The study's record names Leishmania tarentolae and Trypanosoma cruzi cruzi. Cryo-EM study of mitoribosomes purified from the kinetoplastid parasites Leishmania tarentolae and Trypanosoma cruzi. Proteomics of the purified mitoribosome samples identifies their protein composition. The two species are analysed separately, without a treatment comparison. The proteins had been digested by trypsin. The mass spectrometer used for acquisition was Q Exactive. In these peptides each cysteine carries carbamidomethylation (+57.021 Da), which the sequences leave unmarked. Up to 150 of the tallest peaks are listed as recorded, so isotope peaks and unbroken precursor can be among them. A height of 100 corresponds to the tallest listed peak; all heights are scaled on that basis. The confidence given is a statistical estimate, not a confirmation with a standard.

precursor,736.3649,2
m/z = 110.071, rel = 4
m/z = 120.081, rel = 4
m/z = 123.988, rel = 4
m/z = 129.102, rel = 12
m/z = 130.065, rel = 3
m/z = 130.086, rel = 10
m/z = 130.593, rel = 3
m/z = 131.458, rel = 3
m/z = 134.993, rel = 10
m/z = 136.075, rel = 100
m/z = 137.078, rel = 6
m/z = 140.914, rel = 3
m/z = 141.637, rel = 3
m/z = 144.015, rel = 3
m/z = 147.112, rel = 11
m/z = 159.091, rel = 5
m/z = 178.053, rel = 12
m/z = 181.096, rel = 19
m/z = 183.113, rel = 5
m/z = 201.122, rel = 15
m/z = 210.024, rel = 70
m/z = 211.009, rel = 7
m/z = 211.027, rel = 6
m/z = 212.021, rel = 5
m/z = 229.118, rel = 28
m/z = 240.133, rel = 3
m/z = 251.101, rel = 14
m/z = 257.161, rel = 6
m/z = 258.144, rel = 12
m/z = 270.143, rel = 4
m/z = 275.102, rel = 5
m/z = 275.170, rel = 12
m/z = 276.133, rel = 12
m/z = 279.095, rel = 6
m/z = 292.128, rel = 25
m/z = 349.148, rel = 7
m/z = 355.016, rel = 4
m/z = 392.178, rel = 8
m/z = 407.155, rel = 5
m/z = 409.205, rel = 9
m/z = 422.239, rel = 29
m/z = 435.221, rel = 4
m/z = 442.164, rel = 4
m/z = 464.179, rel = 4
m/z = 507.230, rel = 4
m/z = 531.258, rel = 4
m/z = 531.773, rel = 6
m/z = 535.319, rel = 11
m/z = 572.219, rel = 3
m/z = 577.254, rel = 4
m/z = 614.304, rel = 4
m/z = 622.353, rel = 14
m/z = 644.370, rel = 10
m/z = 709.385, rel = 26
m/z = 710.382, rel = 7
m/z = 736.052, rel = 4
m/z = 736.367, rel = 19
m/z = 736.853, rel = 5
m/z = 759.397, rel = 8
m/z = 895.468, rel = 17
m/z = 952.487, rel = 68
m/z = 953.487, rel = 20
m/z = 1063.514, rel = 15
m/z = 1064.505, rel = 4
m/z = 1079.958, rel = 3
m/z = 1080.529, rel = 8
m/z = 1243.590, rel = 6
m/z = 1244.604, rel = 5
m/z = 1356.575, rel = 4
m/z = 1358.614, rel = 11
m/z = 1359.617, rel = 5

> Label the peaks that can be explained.
147.112 = y1 | 275.170 = y2 | 422.239 = y3 | 535.319 = y4 | 622.353 = y5 | 709.385 = y6 | 895.468 = y7 | 952.487 = y8 | 1080.529 = y9 | 1243.590 = y10 | 1358.614 = y11 | 229.118 = b2 | 392.178 = b3 | 577.254 = b5 | 129.102 = y1-H2O | 130.086 = y1-NH3 | 257.161 = y2-H2O | 258.144 = y2-NH3 | 1063.514 = y9-NH3 | 531.773 = y9-H2O++ | 201.122 = a2 | 251.101 = internal DY-CO | 276.133 = internal FQ | 279.095 = internal DY | 292.128 = internal YQ | 349.148 = internal YQG | 407.155 = internal DYQ | 435.221 = internal SSIF | 120.081 = imm(F) | 136.075 = imm(Y) | 159.091 = imm(W) | 137.078 = imm(Y) M+1 | 710.382 = y6 M+1 | 953.487 = y8 M+1 | 1359.617 = y11 M+1

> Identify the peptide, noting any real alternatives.
IDYQGWSSIFQK (high)

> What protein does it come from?
Uncharacterized protein (C3747_41g59, A0A2V2WZZ0, Trypanosoma cruzi), residues 172 to 183.